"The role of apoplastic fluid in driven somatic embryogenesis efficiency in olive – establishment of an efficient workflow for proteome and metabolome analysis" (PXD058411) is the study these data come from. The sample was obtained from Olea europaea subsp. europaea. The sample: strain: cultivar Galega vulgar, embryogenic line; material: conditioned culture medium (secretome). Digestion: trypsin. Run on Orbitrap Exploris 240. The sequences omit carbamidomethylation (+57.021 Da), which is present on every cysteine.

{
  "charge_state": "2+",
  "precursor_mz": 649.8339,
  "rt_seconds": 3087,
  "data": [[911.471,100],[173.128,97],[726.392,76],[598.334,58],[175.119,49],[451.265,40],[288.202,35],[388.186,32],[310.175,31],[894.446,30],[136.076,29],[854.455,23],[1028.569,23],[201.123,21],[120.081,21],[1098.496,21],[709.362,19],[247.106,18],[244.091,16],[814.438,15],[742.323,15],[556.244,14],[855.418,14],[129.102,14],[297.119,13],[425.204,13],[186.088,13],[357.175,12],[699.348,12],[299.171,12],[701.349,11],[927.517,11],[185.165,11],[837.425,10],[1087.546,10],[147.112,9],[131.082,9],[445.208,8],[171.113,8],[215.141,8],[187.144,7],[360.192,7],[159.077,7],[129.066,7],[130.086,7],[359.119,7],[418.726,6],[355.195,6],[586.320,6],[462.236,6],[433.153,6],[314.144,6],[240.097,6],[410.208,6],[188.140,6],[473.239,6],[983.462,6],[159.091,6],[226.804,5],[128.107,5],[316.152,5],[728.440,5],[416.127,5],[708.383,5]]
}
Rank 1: [-17.0265]-QYLGQQFYLR, 0.99
PTMs: cyclisation to pyroglutamate on the N-terminus
Chemical formula: C62H87N15O16
Theoretical neutral mass: 1297.6455 Da
Error: +5.9 ppm
Bond coverage: 7 of 9
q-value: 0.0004
Measured neutral mass: 1297.653 Da
Stretches of unproven order: Q1-L3
Fragment ions: 120.08 -> immonium F | 136.08 -> immonium Y | 171.11 -> internal-LG | 175.12 -> y1 | 186.09 -> internal-GQ | 247.11 -> a2 | 288.20 -> y2 | 299.17 -> internal-LGQ | 314.14 -> internal-GQQ | 360.19 -> a3 | 388.19 -> b3 | 445.21 -> b4 | 451.27 -> y3 | 462.24 -> internal-YLGQ | 556.24 -> b5-NH3 | 598.33 -> y4 | 709.36 -> y5-NH3 | 726.39 -> y5 | 837.43 -> y6-NH3 | 854.46 -> y6 | 894.45 -> y7-NH3 | 911.47 -> y7
Probably co-isolated: SAITLLDLYYK (2+), giving 147.11 -> y1 | 159.08 -> b2 | 310.18 -> y2 | 473.24 -> y3 | 586.32 -> y4 | 701.35 -> y5 | 814.44 -> y6 | 927.52 -> y7 | 1028.57 -> y8